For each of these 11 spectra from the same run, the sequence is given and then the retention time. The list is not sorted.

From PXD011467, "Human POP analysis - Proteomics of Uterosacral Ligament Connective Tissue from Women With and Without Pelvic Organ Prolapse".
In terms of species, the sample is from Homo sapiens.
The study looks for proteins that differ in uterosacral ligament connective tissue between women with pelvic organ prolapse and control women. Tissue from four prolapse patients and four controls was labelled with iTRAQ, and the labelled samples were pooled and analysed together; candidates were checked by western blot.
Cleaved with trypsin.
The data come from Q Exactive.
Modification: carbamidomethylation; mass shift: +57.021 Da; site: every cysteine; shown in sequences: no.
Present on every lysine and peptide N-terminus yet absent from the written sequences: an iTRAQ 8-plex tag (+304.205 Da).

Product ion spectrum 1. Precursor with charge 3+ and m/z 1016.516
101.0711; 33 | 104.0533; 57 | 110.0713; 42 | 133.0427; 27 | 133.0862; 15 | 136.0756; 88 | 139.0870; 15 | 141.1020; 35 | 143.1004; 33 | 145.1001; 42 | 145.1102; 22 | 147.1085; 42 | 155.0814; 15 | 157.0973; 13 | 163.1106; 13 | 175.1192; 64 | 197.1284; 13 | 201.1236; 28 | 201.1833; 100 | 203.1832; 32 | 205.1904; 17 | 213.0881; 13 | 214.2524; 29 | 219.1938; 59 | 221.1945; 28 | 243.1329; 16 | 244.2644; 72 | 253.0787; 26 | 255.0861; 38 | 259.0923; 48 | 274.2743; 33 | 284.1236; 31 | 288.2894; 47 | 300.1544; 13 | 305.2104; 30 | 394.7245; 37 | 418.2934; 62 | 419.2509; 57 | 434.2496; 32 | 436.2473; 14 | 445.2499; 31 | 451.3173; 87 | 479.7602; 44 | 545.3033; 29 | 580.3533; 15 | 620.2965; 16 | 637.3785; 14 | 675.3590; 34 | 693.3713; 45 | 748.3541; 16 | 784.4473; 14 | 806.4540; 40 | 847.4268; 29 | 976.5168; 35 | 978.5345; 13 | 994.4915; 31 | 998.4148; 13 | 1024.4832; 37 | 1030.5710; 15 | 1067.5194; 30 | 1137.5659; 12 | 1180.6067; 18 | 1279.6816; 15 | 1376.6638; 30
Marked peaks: 175.1192 (y1) | 104.0533 (imm(M)) | 693.3713 (b4) | 806.4540 (b5) | 675.3590 (b4-H2O) | 101.0711 (imm(Q)) | 434.2496 (b1) | 284.1236 (int PAD) | 994.4915 (y7) | 1067.5194 (b7) | 305.2104 (intact tag) | 1376.6638 (y11) | 847.4268 (y6) | 133.0427 (imm(C(cam))) | 1180.6067 (b8) | 748.3541 (y5) | 620.2965 (y4) | 1279.6816 (b9)
Putative peptide: ESATITCLVTGFSPADVFVQWMQR
Chance of being right: 99%
Elution time: 109.5 minutes

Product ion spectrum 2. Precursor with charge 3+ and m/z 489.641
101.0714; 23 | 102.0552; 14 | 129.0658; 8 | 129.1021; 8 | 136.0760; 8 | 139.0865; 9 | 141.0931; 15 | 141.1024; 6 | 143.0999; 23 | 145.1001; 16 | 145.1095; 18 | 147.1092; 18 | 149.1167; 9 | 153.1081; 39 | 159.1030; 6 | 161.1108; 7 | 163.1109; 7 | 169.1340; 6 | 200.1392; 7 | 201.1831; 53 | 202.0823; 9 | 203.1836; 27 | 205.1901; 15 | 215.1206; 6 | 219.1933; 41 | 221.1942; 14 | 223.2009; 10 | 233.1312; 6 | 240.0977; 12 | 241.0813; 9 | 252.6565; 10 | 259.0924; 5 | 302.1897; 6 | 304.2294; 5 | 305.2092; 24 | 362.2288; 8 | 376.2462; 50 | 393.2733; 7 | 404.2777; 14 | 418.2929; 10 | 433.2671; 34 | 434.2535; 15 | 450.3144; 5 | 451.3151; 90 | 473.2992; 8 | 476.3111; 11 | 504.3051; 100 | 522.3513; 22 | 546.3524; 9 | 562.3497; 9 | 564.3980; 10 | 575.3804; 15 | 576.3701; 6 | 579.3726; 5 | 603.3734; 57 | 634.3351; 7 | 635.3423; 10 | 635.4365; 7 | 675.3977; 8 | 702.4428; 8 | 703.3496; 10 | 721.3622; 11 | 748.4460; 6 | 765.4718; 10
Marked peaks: 504.3051 (b2) | 451.3151 (y1) | 603.3734 (b3) | 376.2462 (b1) | 305.2092 (intact tag) | 101.0714 (imm(Q)) | 575.3804 (a3) | 476.3111 (a2) | 564.3980 (y2) | 765.4718 (y4) | 473.2992 (y6-H2O 2+) | 702.4428 (b4) | 748.4460 (y4-NH3)
Putative peptide: AQVVSNLK
Chance of being right: 99%
Elution time: 35.3 minutes

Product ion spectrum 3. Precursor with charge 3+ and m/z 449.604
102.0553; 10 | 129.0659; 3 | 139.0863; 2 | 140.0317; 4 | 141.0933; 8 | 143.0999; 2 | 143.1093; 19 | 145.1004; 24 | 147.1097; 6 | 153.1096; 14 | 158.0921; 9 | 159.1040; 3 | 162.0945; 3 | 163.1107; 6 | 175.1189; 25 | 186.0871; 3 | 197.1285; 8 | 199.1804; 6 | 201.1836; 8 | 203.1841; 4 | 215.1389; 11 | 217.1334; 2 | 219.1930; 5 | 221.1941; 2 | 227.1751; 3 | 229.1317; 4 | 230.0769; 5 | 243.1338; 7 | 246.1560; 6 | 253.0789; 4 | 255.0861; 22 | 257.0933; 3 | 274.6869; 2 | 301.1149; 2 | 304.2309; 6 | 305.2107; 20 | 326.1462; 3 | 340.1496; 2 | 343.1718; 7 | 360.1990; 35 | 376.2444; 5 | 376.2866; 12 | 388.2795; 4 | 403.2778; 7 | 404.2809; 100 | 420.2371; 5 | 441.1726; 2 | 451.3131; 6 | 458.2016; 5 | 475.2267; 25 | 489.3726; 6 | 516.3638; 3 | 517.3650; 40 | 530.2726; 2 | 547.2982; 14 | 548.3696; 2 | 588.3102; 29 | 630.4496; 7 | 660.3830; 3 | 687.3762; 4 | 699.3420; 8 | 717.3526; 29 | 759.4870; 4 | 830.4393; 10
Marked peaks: 404.2809 (b1) | 517.3650 (b2) | 360.1990 (y3) | 588.3102 (y5) | 717.3526 (y6) | 175.1189 (y1) | 475.2267 (y4) | 305.2107 (intact tag) | 376.2866 (a1) | 215.1389 (int LE-CO) | 830.4393 (y7) | 102.0553 (imm(E)) | 158.0921 (y1-NH3) | 699.3420 (y6-H2O) | 630.4496 (b3) | 243.1338 (int LE) | 343.1718 (y3-NH3) | 199.1804 (int IL-CO) | 246.1560 (y2) | 489.3726 (a2) | 230.0769 (int DN) | 458.2016 (y4-NH3) | 229.1317 (y2-NH3) | 759.4870 (b4) | 227.1751 (int IL) | 186.0871 (int NA) | 301.1149 (int DNA)
Putative peptide: VILEIDNAR
Chance of being right: 99%
Elution time: 50.8 minutes

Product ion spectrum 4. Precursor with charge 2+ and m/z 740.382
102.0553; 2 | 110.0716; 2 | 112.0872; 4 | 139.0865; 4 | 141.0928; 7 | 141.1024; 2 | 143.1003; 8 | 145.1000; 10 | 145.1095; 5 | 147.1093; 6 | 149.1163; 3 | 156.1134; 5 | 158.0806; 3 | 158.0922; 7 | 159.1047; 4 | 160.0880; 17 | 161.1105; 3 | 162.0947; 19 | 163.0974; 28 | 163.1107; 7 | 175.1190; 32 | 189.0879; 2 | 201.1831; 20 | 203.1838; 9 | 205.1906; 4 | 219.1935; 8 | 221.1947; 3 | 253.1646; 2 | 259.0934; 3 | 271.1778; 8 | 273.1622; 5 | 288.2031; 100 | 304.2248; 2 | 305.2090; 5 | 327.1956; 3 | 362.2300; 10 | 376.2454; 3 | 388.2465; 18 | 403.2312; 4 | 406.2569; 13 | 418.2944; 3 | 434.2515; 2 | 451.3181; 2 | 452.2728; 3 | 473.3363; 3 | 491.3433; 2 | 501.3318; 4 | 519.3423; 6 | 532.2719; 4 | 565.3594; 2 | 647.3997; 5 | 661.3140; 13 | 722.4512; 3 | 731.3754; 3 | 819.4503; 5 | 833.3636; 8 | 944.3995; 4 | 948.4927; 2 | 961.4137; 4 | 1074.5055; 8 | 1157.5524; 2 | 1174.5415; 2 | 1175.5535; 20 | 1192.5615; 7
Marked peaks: 288.2031 (y2) | 175.1190 (y1) | 661.3140 (y5) | 406.2569 (b1) | 271.1778 (y2-NH3) | 833.3636 (y7) | 1074.5055 (y9) | 1192.5615 (b8) | 158.0922 (y1-NH3) | 519.3423 (b2) | 647.3997 (b3) | 819.4503 (b5) | 403.2312 (y3) | 944.3995 (y8-NH3) | 501.3318 (b2-H2O) | 532.2719 (y4) | 961.4137 (y8) | 112.0872 (imm(R-NH3)) | 731.3754 (p-H2O 2+) | 259.0934 (int EE) | 102.0553 (imm(E)) | 1174.5415 (b8-H2O) | 491.3433 (a2) | 948.4927 (b6)
Putative peptide: TIQGDEEDLR
Chance of being right: 99%
Elution time: 30.6 minutes

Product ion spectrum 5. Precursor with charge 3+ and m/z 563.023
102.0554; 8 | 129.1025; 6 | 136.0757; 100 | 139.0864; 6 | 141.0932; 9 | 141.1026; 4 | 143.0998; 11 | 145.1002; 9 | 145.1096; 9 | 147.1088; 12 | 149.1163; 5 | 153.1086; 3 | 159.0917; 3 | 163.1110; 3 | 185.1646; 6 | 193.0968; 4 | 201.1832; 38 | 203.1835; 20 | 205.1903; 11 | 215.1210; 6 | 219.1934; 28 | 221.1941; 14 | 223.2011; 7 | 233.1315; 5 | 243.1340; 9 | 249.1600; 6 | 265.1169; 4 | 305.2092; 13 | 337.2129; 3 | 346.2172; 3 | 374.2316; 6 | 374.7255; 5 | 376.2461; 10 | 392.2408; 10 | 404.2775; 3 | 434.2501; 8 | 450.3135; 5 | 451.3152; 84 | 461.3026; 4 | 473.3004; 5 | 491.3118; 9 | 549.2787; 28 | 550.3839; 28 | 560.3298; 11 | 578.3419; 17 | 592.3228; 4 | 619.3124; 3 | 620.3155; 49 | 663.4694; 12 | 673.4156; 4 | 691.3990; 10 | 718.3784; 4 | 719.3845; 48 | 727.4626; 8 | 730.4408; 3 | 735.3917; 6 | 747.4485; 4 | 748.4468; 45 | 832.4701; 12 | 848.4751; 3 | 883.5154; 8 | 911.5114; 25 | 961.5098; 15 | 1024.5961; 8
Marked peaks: 136.0757 (imm(Y)) | 451.3152 (y1) | 748.4468 (b5) | 550.3839 (y2) | 911.5114 (b6) | 578.3419 (b3) | 305.2092 (intact tag) | 663.4694 (y3) | 560.3298 (b3-H2O) | 392.2408 (b1) | 491.3118 (b2) | 1024.5961 (b7) | 883.5154 (a6) | 473.3004 (b2-H2O) | 673.4156 (b4-H2O) | 730.4408 (b5-H2O)
Putative peptide: SVSIGYLLVK
Chance of being right: 99%
Likely interfering peptide: EDAVLEYLK, charge 3, m/z 563.33; its peaks: 549.2787 (b2) | 620.3155 (b3) | 719.3845 (b4) | 727.4626 (y3) | 832.4701 (b5) | 961.5098 (b6)
Elution time: 60.7 minutes

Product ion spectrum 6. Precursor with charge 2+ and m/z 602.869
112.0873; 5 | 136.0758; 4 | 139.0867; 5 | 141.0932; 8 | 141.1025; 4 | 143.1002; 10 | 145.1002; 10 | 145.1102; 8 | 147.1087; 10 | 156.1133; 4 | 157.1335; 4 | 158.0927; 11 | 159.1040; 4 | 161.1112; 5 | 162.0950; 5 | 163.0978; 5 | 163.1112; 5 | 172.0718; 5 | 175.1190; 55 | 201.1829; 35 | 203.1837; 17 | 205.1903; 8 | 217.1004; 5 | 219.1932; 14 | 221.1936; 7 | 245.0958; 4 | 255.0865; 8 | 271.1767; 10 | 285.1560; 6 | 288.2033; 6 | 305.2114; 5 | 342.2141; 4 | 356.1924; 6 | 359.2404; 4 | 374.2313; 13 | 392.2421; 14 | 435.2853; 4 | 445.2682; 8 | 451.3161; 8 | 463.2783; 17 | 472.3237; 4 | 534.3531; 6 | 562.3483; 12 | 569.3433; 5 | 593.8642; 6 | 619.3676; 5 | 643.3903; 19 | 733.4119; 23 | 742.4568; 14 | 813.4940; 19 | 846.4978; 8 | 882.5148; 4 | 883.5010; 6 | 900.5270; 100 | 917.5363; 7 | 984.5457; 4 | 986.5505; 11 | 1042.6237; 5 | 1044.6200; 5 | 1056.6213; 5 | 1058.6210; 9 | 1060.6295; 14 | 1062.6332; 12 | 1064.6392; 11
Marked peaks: 175.1190 (y1) | 733.4119 (b5) | 643.3903 (y6) | 813.4940 (y8) | 463.2783 (b2) | 742.4568 (y7) | 392.2421 (b1) | 562.3483 (b3) | 158.0927 (y1-NH3) | 271.1767 (y2-NH3) | 445.2682 (b2-H2O) | 846.4978 (b6) | 917.5363 (b7) | 285.1560 (int GNL) | 593.8642 (p-H2O 2+) | 534.3531 (a3) | 288.2033 (y2) | 356.1924 (int GNLA) | 112.0873 (imm(R-NH3)) | 619.3676 (b4) | 305.2114 (intact tag) | 569.3433 (y5-NH3) | 172.0718 (int GN) | 472.3237 (y4) | 342.2141 (y3-NH3) | 435.2853 (a2) | 359.2404 (y3)
Putative peptide: SAVGNLALR
Chance of being right: 99%
Elution time: 32.4 minutes

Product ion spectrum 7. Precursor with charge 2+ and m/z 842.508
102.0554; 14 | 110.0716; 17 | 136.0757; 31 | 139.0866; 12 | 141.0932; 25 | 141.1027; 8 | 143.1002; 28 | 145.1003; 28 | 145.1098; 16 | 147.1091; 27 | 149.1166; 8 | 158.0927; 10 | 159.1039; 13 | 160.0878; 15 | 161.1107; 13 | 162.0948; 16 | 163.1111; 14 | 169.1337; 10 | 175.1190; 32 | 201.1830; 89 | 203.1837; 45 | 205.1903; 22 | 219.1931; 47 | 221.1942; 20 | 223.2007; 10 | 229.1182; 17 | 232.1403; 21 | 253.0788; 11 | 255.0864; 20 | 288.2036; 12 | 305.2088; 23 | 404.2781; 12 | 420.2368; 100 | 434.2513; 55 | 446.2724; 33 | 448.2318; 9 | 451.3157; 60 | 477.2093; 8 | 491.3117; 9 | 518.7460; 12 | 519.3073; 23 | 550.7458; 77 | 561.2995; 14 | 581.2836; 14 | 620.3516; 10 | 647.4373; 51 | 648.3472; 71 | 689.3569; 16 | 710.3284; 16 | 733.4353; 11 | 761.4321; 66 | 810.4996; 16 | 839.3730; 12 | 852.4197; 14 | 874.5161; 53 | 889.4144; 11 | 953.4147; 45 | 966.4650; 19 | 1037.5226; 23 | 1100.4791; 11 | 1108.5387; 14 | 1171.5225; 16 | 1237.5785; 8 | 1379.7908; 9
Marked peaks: 420.2368 (b1) | 648.3472 (b3) | 761.4321 (b4) | 451.3157 (y1) | 874.5161 (b5) | 647.4373 (y3) | 136.0757 (imm(Y)) | 519.3073 (b2) | 305.2088 (intact tag) | 810.4996 (y4) | 102.0554 (imm(E)) | 733.4353 (a4) | 620.3516 (a3) | 491.3117 (a2)
Putative peptide: DVELLYPVK
Chance of being right: 99%
Elution time: 52.4 minutes

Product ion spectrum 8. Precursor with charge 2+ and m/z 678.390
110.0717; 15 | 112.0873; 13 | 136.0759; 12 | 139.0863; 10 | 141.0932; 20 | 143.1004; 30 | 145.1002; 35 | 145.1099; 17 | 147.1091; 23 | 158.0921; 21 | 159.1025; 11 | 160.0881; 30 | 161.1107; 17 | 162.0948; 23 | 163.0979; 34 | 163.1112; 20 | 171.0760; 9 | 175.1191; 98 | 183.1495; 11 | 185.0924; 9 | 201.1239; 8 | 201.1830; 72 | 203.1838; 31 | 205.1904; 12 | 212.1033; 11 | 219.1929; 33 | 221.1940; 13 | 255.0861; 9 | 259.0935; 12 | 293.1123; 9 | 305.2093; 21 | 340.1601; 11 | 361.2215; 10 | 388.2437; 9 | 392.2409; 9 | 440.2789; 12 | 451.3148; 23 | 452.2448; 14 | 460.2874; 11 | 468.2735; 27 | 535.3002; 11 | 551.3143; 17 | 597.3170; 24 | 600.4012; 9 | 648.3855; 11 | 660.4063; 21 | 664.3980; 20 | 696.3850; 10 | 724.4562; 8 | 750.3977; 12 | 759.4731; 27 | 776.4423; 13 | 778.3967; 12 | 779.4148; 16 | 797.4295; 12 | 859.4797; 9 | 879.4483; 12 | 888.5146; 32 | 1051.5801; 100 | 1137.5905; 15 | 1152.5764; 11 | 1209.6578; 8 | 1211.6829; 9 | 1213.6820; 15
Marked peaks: 175.1191 (y1) | 888.5146 (y8) | 468.2735 (b1) | 759.4731 (y7) | 597.3170 (b2) | 158.0921 (y1-NH3) | 660.4063 (y6) | 779.4148 (b4-H2O) | 112.0873 (imm(R-NH3)) | 440.2789 (a1) | 136.0759 (imm(Y)) | 797.4295 (b4) | 460.2874 (y4) | 696.3850 (b3) | 361.2215 (y3)
Putative peptide: YEVTVVSVR
Chance of being right: 99%
Elution time: 41.6 minutes

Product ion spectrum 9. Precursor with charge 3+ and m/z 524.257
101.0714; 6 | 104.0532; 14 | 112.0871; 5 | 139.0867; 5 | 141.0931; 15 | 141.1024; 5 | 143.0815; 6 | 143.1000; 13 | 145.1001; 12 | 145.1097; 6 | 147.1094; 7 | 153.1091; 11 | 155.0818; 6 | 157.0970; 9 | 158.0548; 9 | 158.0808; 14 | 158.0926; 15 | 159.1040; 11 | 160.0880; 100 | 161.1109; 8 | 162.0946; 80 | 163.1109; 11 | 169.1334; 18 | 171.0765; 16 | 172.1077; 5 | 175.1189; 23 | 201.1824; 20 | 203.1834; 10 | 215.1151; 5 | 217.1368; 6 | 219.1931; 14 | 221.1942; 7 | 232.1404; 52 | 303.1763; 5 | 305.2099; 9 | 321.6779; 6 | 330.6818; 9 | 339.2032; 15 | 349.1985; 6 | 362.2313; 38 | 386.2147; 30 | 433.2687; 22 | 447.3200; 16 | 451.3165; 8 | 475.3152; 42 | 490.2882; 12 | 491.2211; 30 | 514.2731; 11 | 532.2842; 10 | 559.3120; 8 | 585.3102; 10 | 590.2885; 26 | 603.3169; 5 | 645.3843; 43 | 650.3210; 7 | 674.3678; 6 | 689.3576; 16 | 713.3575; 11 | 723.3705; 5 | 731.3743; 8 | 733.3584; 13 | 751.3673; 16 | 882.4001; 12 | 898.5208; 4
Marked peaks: 232.1404 (y2) | 491.2211 (y5) | 590.2885 (y6) | 175.1189 (y1) | 433.2687 (b1) | 751.3673 (b4) | 689.3576 (y7) | 158.0926 (y1-NH3) | 104.0532 (imm(M)) | 733.3584 (b4-H2O) | 490.2882 (b2) | 882.4001 (b5) | 305.2099 (intact tag) | 650.3210 (b3) | 101.0714 (imm(Q)) | 215.1151 (y2-NH3) | 112.0871 (imm(R-NH3)) | 723.3705 (a4)
Putative peptide: QGCTMVVGSDGR
Chance of being right: 99%
Elution time: 25.4 minutes

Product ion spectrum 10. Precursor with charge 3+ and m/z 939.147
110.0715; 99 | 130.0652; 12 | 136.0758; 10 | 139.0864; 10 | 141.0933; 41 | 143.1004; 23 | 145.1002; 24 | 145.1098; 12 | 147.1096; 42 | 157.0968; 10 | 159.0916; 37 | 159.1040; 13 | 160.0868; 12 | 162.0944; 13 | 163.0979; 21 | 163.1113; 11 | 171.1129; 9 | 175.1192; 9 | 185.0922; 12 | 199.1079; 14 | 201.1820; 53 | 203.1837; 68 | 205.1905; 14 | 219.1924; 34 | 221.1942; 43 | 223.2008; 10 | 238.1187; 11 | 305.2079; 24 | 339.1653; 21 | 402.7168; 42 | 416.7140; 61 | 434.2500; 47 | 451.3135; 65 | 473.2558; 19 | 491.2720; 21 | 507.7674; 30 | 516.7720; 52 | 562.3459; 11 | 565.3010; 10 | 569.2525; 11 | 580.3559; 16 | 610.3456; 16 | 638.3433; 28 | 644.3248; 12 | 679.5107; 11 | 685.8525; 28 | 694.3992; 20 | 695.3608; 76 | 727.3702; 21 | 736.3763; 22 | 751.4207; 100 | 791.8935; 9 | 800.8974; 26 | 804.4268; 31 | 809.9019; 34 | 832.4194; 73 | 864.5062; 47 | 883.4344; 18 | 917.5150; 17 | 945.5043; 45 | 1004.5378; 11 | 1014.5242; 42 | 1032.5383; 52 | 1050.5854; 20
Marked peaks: 751.4207 (y4) | 110.0715 (imm(H)) | 695.3608 (b4) | 832.4194 (b5) | 451.3135 (y1) | 416.7140 (b5 2+) | 1032.5383 (b7) | 516.7720 (b7 2+) | 864.5062 (y5) | 434.2500 (b1) | 945.5043 (b6) | 1014.5242 (b7-H2O) | 159.0916 (imm(W)) | 809.9019 (b13 2+) | 804.4268 (a5) | 507.7674 (b7-H2O 2+) | 638.3433 (b3) | 685.8525 (b11-H2O 2+) | 800.8974 (b13-H2O 2+) | 736.3763 (b12-H2O 2+) | 491.2720 (b2) | 1050.5854 (y6) | 694.3992 (y3) | 473.2558 (b6 2+) | 883.4344 (b14 2+) | 917.5150 (a6) | 610.3456 (a3) | 580.3559 (y2) | 199.1079 (int PT) | 644.3248 (b10 2+) | 185.0922 (int SP) | 562.3459 (y2-H2O) | 1004.5378 (a7) | 565.3010 (b8 2+) | 157.0968 (int SP-CO) | 171.1129 (int LG)
Putative peptide: EGFGHLSPTGTTEFWLGNEK
Chance of being right: 99%
Elution time: 59.7 minutes

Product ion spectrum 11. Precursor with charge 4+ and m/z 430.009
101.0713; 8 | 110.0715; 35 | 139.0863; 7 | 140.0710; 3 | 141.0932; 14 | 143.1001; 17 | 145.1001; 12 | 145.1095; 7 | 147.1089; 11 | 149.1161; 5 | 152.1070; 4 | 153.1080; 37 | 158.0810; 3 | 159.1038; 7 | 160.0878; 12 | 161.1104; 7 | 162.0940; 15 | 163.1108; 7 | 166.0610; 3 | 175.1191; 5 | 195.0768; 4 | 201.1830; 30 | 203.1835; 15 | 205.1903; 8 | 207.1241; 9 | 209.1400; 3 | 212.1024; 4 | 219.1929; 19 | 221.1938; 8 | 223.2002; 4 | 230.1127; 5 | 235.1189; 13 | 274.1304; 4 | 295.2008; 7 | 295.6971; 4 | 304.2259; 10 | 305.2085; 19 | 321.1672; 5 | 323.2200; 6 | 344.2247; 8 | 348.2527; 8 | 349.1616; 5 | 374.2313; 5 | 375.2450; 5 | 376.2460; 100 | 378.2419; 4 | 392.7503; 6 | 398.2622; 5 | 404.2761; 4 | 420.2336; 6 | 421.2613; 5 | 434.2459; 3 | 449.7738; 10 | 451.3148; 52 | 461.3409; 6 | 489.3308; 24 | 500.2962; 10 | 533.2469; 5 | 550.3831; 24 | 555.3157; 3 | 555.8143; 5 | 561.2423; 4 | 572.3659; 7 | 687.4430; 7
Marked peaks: 376.2460 (b1) | 451.3148 (y1) | 110.0715 (imm(H)) | 489.3308 (b2) | 550.3831 (y2) | 305.2085 (intact tag) | 235.1189 (int PH) | 449.7738 (y6 2+) | 500.2962 (y7 2+) | 207.1241 (int PH-CO) | 344.2247 (y3 2+) | 101.0713 (imm(Q)) | 348.2527 (a1) | 572.3659 (b3-H2O) | 687.4430 (y3) | 461.3409 (a2) | 392.7503 (y4 2+) | 555.8143 (y8-NH3 2+) | 230.1127 (int TQ) | 421.2613 (y5 2+) | 349.1616 (int GGPH) | 212.1024 (int GGP) | 555.3157 (y8-H2O 2+)
Putative peptide: ALTQTGGPHVK
Chance of being right: 99%
Elution time: 25.8 minutes